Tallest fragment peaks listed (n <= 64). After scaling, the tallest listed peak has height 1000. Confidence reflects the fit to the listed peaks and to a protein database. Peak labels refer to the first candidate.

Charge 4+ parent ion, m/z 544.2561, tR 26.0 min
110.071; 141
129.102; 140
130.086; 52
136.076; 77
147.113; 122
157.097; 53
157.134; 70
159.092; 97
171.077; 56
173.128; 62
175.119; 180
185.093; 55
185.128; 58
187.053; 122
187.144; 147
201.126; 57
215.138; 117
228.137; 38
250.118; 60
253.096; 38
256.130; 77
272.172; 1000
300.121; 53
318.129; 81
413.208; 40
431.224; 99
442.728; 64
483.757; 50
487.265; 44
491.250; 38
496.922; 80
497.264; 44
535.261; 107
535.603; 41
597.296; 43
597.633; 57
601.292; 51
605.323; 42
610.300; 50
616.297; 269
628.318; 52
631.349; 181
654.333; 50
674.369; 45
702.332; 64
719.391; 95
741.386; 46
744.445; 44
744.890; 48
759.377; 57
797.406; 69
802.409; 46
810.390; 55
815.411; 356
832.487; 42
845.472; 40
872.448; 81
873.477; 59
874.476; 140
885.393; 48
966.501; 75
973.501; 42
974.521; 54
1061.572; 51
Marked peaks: 147.113 y1, 491.250 y4, 741.386 y6, 966.501 y8, 483.757 y8++, 744.890 y12++, 496.922 y12+++, 802.409 y13++, 535.261 y13+++, 597.296 y14+++, 616.297 y15+++, 129.102 y1-H2O, 130.086 y1-NH3, 610.300 y5-H2O, 187.053 a2, 110.071 imm(H), 159.092 imm(W), 597.633 y14+++ isotope
Best candidate: C[+39.9949]ALGWDHQEKPQLHESQK [0.35]

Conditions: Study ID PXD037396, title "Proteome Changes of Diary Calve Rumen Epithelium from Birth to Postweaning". The material is from Bos taurus. Protease used: trypsin. Data were collected with HCD fragmentation on Q Exactive HF.